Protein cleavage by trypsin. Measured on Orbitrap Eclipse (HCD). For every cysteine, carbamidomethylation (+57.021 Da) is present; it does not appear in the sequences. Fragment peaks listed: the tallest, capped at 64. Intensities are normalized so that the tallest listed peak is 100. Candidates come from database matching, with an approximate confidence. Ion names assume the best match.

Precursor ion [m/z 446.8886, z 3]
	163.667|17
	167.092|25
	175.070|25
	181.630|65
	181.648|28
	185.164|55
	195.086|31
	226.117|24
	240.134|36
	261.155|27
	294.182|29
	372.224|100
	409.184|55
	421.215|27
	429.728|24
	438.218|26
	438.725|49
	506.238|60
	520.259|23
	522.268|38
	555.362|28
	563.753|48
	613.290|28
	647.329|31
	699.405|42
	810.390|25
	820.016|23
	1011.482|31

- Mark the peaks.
  261.16 [y2] | 647.33 [y5] | 810.39 [y6] | 1011.48 [y8] | 506.24 [y8²⁺] | 563.75 [y9²⁺] | 613.29 [y10²⁺] | 185.16 [a2]

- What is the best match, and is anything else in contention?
  #1 IVDSNYKEENK	0.99